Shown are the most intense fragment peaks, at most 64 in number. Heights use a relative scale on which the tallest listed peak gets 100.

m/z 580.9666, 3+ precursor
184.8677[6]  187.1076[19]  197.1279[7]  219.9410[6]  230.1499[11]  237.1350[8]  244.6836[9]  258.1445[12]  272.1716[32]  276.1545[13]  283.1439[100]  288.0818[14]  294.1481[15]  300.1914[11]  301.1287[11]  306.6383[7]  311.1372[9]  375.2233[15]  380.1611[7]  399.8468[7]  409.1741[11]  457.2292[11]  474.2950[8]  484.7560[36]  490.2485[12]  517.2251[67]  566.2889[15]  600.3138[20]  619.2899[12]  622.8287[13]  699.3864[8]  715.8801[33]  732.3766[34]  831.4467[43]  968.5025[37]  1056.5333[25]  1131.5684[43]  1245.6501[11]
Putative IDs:
- FYSVIYHVLEDVEK | near certain
Modified residues: none
Theoretical neutral mass: 1739.8770 Da
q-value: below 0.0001
Observed mass: 1739.878 Da
Order taken from the database: F1-Y2, S3-V4, E13-K14
Fragment annotation:
mz,ion
283.1439,a2
831.4467,y7
1131.5684,y9
968.5025,y8
484.7560,y8²⁺
732.3766,y6
715.8801,y12²⁺
187.1076,SV internal
375.2233,y3
566.2889,y9²⁺
276.1545,y2
622.8287,y10²⁺
619.2899,y5
490.2485,y4
258.1445,y2-H2O
301.1287,YH internal
457.2292,VLED internal
300.1914,SVI internal
311.1372,b2
237.1350,HV internal
380.1611,b3-H2O

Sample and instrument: Source organism: Chlorobaculum tepidum TLS. Sample details: material: whole cell lysate; time: 40 hours post incubation. The peptides result from digestion with trypsin. Fragmentation mode: HCD.